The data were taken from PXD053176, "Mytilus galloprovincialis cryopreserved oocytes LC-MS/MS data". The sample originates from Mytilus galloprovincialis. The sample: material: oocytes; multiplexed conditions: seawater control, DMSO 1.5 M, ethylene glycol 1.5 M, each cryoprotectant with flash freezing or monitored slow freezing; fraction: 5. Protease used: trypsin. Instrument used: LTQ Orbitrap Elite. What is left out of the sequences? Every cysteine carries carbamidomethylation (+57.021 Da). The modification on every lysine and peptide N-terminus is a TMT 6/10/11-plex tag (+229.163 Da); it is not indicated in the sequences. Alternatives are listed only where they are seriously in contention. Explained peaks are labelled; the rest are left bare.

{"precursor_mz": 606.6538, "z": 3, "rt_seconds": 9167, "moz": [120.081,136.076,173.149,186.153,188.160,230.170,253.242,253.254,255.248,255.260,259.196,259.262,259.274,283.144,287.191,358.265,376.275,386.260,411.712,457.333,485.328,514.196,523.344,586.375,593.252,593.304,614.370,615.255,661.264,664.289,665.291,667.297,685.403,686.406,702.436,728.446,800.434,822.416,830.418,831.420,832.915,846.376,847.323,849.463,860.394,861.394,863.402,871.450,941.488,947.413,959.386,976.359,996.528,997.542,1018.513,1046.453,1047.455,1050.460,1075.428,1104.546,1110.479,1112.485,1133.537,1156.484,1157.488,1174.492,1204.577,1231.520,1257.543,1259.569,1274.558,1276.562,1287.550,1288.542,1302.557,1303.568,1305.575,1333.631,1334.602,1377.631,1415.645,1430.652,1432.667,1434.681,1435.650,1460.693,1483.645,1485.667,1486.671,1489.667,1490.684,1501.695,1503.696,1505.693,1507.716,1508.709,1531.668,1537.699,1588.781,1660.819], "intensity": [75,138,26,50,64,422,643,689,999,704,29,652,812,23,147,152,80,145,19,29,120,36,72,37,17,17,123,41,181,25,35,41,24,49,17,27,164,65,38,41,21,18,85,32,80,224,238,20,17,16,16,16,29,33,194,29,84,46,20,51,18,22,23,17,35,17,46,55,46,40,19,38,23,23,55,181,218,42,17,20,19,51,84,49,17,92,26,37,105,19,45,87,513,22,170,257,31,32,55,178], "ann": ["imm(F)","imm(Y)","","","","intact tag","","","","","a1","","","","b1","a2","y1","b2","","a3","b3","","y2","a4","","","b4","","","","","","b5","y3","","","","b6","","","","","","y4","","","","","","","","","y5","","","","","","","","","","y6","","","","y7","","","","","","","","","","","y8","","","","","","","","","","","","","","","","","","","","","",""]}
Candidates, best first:
1. GVVEADFYYFK + a sodium ion in place of a proton (+21.982 Da) (site open), 0.40